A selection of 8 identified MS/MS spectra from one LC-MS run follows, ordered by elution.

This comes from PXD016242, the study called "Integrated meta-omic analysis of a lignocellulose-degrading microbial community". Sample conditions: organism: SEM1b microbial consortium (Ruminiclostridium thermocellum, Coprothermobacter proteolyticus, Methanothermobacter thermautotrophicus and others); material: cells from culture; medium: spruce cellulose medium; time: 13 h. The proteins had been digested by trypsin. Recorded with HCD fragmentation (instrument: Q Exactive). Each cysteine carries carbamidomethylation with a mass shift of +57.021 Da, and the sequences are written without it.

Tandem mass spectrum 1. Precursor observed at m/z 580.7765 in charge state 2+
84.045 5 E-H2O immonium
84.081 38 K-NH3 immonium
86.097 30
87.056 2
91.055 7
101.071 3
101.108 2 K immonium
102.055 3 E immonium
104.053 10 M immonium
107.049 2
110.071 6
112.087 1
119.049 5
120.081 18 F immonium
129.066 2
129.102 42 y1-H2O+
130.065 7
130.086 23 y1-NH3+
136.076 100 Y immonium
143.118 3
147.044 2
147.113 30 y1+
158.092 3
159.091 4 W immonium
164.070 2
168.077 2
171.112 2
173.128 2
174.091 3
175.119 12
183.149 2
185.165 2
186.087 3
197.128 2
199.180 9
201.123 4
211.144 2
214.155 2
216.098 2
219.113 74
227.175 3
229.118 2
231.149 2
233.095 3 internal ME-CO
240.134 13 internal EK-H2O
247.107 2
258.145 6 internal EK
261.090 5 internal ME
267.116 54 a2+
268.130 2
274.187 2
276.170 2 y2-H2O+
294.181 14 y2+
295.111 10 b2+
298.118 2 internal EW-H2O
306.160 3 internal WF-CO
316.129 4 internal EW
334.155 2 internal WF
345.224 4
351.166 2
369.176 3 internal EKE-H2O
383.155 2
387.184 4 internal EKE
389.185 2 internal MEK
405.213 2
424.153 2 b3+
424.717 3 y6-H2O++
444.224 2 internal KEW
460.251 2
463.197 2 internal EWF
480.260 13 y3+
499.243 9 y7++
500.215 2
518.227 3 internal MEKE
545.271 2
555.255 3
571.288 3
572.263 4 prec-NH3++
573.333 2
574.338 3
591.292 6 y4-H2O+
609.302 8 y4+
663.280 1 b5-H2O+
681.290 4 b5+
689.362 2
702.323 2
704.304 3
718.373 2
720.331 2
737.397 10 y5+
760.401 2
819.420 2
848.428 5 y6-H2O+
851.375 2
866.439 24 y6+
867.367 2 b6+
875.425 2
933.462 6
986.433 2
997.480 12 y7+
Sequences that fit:
* YMEKEWFK [0.99]
Modified residues: none | Precursor mass error: +1.1 ppm

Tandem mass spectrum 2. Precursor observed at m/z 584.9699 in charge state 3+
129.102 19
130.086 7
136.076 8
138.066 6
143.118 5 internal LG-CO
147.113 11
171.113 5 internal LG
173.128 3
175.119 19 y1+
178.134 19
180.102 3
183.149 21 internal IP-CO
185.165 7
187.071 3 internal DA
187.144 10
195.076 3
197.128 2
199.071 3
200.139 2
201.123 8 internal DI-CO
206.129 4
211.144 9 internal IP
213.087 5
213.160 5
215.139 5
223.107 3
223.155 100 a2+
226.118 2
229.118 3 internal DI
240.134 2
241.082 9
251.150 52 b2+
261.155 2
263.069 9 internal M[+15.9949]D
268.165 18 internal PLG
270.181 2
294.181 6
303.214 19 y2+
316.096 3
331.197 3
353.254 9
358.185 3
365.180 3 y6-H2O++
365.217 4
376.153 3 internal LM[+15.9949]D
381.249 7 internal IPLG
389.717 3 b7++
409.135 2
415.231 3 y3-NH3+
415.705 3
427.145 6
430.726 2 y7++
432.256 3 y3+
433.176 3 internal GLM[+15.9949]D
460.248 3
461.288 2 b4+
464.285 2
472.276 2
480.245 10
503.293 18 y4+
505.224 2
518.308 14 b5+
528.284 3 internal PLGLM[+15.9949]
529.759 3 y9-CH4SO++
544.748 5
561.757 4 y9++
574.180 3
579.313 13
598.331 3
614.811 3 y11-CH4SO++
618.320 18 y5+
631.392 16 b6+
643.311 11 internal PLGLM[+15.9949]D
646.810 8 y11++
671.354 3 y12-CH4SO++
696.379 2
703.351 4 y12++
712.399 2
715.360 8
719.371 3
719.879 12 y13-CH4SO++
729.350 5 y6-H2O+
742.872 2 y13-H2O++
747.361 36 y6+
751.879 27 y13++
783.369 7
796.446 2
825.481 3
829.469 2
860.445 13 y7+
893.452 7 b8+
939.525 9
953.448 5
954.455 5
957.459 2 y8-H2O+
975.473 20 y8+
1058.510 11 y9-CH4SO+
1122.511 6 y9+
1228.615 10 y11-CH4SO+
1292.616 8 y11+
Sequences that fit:
* HIPLGLM[+15.9949]DIEDAEKR [0.99]
Modified residues: oxidation on M7 | Precursor mass error: +0.1 ppm | Protein match: Probable D-serine dehydratase (dsdA, B5Y6G7) | Protein positions: 33-47

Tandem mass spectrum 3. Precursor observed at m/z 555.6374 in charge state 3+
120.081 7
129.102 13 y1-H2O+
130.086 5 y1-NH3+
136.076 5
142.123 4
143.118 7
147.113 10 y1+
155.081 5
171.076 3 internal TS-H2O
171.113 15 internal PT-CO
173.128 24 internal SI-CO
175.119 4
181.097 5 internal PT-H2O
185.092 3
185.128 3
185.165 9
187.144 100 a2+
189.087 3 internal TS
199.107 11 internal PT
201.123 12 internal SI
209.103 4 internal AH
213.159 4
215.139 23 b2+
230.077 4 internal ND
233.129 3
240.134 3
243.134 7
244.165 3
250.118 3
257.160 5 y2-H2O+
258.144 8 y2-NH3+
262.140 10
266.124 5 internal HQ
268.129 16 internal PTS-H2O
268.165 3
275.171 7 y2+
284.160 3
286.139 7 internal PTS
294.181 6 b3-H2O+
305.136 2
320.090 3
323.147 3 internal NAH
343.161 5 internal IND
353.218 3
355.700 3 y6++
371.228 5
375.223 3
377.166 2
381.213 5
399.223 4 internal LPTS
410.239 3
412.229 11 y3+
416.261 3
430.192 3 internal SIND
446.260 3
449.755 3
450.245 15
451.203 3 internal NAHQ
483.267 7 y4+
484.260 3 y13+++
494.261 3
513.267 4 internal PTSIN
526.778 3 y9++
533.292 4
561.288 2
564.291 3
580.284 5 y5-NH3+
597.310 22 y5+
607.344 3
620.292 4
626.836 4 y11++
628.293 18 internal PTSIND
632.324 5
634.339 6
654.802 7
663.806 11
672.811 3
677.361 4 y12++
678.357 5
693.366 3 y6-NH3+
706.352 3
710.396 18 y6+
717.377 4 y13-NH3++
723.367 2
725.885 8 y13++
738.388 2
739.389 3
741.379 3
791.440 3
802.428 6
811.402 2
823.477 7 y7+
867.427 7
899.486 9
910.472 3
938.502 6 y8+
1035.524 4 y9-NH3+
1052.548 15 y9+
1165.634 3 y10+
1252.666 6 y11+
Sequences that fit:
* TLPTSINDLLNAHQK [0.99]
Modified residues: none | Precursor mass error: +0.6 ppm | Protein match: Maltose ABC transporter, periplasmic maltose-binding protein (COPRO5265_0069, B5Y6P4) | Protein positions: 289-303
Probably mixed in: LEEMLAEFK, 2+, precursor 555.28. Ions: 243.134 [b2+] | 494.261 [y4+] | 607.344 [y5+] | 738.388 [y6+] | 867.427 [y7+]

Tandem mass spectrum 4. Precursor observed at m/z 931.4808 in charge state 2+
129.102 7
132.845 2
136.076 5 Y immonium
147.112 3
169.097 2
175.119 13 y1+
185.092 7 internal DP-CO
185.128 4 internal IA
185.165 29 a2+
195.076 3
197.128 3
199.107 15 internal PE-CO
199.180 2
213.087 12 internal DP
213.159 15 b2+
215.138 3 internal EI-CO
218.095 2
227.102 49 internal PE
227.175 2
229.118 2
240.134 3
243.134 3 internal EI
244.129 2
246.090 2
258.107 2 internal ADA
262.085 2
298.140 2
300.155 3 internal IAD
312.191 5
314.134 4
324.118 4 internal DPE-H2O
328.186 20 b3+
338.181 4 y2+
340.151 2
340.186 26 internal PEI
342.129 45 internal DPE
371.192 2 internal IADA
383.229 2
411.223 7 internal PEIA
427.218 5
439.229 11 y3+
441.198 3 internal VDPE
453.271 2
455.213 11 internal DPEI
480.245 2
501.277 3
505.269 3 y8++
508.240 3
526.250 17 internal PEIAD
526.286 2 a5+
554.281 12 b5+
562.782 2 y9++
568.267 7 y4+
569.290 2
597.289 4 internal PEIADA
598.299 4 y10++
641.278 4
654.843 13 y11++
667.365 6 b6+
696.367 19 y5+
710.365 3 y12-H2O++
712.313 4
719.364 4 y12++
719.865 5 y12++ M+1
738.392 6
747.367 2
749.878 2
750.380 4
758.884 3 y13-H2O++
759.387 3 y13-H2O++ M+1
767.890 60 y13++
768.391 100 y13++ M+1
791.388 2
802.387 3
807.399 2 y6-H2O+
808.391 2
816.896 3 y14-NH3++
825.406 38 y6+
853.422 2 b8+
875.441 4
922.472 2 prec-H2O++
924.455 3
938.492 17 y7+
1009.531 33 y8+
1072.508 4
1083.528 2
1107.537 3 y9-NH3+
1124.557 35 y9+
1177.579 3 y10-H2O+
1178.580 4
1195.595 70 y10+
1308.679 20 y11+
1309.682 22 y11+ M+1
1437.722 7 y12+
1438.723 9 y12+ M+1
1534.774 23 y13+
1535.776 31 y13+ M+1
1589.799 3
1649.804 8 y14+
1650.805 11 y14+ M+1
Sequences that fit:
* LVDPEIADAIEKETYR [0.99]
Modified residues: none | Precursor mass error: +0.1 ppm | Protein match: Serine hydroxymethyltransferase (glyA, F4LR98) | Protein positions: 6-21

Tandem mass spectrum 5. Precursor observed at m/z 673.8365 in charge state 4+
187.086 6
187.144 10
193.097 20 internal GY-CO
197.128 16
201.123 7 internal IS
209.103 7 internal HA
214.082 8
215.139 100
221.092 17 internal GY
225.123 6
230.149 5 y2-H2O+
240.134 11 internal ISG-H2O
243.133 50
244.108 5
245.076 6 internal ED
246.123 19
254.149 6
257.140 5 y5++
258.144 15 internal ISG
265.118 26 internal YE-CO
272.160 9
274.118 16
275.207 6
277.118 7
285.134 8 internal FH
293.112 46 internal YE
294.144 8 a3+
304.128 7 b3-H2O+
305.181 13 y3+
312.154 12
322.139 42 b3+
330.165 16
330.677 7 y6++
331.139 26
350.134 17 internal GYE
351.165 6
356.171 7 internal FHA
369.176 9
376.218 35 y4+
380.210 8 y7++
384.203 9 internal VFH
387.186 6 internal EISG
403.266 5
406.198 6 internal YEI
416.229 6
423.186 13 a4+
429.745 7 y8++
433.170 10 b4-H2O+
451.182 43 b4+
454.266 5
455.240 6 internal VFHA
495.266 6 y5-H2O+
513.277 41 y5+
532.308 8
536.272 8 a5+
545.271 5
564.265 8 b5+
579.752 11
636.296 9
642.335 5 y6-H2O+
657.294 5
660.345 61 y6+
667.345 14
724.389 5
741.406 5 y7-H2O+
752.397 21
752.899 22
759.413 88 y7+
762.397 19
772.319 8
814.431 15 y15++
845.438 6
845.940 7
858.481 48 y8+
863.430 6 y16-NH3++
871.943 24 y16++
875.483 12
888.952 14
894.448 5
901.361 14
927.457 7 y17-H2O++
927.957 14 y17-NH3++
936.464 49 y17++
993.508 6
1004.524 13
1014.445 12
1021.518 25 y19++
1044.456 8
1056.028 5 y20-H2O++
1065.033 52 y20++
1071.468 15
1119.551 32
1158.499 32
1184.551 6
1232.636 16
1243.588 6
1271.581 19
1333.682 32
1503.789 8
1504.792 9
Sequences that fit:
* TGYEISGIEDAERDANIVVFHAGTK [0.99]
Modified residues: none | Precursor mass error: +1.1 ppm | Protein match: Phosphoribosylamine--glycine ligase (purD, A3DEU8) | Protein positions: 344-368
Probably mixed in: LESWGITIDELTEEQKK, 3+, precursor 673.68. Ions: 243.133 [b2+] | 275.207 [y2+] | 330.165 [b3+] | 403.266 [y3+] | 532.308 [y4+] | 762.397 [y6+] | 875.483 [y7+] | 1004.524 [y8+] | 1119.551 [y9+] | 1232.636 [y10+] | 1333.682 [y11+] | 1503.789 [y13+]

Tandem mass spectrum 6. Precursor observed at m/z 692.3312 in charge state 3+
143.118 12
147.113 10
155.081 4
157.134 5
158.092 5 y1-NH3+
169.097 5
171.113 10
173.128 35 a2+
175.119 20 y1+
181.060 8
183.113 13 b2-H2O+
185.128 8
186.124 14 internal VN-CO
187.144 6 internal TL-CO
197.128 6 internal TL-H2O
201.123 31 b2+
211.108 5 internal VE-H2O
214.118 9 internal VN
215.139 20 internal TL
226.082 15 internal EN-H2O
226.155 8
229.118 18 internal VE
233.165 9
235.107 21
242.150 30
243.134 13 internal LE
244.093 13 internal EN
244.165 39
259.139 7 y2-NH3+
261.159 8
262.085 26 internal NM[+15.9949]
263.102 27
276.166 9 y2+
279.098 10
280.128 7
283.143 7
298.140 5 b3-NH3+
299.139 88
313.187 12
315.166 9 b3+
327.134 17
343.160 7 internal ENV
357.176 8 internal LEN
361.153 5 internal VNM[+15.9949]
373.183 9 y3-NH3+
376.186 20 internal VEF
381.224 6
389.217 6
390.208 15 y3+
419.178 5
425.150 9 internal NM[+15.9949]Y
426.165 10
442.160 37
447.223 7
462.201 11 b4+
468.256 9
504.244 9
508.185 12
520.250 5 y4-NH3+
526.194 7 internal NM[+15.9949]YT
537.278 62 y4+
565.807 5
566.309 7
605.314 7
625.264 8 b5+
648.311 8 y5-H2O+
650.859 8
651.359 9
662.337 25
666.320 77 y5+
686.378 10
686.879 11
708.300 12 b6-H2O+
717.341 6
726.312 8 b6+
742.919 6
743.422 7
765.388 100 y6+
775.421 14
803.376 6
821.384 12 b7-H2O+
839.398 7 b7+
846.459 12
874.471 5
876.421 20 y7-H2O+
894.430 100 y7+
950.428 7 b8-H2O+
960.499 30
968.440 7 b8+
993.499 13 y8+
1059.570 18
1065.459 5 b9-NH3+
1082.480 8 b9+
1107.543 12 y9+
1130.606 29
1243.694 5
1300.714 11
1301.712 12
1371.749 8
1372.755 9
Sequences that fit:
* TVNM[+15.9949]YTLENVEVEFNTR [0.99]
Modified residues: oxidation on M4 | Precursor mass error: +1.9 ppm | Protein match: Chorismate synthase (aroC, A3DDD8) | Protein positions: 333-349

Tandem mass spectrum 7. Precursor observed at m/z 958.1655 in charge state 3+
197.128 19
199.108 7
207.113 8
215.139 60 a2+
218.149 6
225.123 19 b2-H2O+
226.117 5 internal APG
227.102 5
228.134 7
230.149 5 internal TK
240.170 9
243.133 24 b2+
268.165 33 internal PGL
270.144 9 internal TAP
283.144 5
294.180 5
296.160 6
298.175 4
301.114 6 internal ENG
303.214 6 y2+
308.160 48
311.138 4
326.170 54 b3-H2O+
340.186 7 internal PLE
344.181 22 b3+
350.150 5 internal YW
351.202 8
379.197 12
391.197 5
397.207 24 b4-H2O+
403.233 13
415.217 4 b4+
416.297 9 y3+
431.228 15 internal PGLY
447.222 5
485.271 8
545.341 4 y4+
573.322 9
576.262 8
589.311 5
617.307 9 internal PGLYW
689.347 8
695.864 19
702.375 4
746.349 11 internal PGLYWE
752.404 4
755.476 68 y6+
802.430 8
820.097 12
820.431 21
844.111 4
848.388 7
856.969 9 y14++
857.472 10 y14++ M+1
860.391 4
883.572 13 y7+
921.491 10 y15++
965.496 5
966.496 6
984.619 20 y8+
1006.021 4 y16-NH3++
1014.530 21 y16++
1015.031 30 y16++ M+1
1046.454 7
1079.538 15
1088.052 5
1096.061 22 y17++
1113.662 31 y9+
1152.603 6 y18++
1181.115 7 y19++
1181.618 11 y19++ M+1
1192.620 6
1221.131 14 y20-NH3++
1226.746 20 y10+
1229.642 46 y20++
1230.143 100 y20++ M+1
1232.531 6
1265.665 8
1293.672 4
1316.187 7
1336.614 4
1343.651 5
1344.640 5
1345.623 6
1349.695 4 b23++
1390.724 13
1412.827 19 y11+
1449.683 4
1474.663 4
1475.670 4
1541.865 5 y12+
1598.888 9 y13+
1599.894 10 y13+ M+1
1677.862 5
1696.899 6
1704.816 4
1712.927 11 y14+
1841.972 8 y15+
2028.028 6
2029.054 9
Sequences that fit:
* EITAPGLYWENGEWIETKPLEIKR [0.99]
Modified residues: none | Precursor mass error: -2.1 ppm | Protein match: Saccharopine dehydrogenase (Cst_c17970, L7VPQ1) | Protein positions: 190-213

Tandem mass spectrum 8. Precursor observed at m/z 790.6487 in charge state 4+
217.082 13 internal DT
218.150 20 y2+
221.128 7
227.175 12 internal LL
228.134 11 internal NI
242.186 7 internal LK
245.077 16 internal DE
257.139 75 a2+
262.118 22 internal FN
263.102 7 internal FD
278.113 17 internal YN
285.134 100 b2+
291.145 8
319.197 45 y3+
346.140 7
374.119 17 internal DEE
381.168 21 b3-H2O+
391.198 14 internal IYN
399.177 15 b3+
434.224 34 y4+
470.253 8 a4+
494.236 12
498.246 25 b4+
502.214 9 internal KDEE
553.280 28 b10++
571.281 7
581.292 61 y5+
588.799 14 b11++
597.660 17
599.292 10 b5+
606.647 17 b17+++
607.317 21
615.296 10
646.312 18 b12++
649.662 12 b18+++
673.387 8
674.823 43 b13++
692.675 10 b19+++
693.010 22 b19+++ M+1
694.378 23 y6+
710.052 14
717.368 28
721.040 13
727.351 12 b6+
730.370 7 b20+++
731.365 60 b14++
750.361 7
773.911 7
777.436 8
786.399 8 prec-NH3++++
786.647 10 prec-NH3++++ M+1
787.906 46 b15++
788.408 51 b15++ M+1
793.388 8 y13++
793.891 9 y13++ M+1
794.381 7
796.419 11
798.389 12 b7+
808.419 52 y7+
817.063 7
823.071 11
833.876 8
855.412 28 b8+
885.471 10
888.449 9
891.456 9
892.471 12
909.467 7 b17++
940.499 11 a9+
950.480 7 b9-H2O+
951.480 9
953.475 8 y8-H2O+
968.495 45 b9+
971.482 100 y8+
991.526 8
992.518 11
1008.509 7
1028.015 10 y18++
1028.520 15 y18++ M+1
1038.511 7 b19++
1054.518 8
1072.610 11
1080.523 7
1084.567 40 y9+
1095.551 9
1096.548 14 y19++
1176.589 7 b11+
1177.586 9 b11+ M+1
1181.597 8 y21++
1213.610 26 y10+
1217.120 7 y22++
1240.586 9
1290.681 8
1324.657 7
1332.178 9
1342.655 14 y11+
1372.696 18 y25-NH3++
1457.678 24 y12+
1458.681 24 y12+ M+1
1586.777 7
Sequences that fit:
* HFNVTQAGIHADGLLKDEEIYNIFDTAK [0.99]
Modified residues: none | Precursor mass error: -0.5 ppm | Protein match: Pyruvate carboxyltransferase (Cthe_3157, A3DK73) | Protein positions: 350-377